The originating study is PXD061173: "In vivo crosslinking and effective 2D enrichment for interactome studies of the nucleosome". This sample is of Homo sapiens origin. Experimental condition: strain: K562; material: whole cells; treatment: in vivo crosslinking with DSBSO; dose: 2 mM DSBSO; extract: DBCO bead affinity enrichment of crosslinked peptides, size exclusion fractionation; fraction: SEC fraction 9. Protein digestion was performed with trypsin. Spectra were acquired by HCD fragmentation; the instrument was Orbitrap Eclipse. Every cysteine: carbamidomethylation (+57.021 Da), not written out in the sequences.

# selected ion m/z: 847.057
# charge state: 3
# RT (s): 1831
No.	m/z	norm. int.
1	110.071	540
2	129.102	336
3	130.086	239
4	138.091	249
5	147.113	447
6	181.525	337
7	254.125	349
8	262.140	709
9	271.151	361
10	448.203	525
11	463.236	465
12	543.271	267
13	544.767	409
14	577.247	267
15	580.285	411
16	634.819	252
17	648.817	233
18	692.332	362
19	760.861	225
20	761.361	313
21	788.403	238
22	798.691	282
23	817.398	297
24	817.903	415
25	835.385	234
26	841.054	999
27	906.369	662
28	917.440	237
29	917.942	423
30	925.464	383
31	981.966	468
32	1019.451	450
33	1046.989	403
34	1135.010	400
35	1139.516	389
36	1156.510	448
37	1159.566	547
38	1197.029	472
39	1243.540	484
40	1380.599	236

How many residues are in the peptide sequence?
Residue count: 22.

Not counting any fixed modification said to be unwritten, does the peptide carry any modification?
No modification to report.

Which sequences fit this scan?
NRPGLSYHYAHSHLAEEEGEDK
Chance of being right: 99%

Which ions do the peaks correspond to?
841.054 -> precursor-H2O+++, 262.140 -> y2, 906.369 -> y8, 1159.566 -> b10, 110.071 -> imm H, 448.203 -> y4, 1243.540 -> y11, 1197.029 -> b21++, 981.966 -> b17++, 463.236 -> b8++, 1019.451 -> y9, 1156.510 -> y10, 147.113 -> y1, 917.942 -> b16++ M+1, 817.903 -> b14++ M+1, 580.285 -> b10++, 544.767 -> b9++, 1135.010 -> y20++, 1139.516 -> b20++, 925.464 -> b8, 692.332 -> b12++, 271.151 -> b2, 254.125 -> b2-NH3, 129.102 -> y1-H2O, 761.361 -> b13++ M+1, 817.398 -> b14++, 577.247 -> y5, 130.086 -> y1-NH3, 788.403 -> b7, 917.440 -> b16++, 1380.599 -> y12, 648.817 -> b11++, 760.861 -> b13++

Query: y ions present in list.
y1, y2, y4, y5, y8, y9, y10, y11, y12 and y20.

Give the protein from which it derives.
Zinc finger protein ubi-d4 (DPF2, Q92785), residues 220 to 241.

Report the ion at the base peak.
The ion observed at m/z 841.054 is precursor-H2O+++. It represents the whole peptide after loss of water.